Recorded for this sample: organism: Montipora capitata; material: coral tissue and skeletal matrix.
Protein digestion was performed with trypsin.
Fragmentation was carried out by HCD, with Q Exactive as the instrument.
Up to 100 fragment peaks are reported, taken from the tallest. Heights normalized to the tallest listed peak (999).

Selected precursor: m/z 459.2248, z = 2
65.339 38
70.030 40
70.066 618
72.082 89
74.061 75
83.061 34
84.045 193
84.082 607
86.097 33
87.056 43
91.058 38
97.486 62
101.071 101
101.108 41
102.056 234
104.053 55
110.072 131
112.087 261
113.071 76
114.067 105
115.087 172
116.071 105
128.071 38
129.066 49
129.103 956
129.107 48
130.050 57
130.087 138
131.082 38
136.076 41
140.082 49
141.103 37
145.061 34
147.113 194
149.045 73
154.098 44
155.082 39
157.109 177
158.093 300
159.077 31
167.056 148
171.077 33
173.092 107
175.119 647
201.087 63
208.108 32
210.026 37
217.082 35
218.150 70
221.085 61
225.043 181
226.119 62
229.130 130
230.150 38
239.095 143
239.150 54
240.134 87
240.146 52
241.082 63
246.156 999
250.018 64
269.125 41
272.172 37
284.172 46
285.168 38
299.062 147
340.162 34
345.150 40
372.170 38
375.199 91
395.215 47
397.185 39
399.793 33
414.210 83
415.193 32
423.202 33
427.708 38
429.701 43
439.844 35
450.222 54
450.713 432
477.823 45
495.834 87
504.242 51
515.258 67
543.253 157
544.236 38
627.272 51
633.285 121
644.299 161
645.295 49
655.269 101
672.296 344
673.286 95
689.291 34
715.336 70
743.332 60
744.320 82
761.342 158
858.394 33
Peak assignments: 175.12: y1, 246.16: y2, 375.20: y3, 504.24: y4, 633.29: y5, 761.34: y6, 285.17: b2, 414.21: b3, 543.25: b4, 672.30: b5, 743.33: b6, 372.17: b6²⁺, 157.11: y1-H2O, 158.09: y1-NH3, 229.13: y2-NH3, 744.32: y6-NH3, 397.19: b3-NH3, 655.27: b5-NH3, 515.26: a4, 644.30: a5, 715.34: a6, 450.22: precursor-H2O²⁺, 450.71: precursor-NH3²⁺, 84.05: imm E-H2O, 101.07: imm Q, 102.06: imm E, 112.09: imm R-NH3
Candidates, best first:
1. RQEEEAR, probability 0.95
PTMs: none | Calculated monoisotopic mass: 916.4363 Da | Precursor error: -1.3 ppm | Matched intensity: 44% | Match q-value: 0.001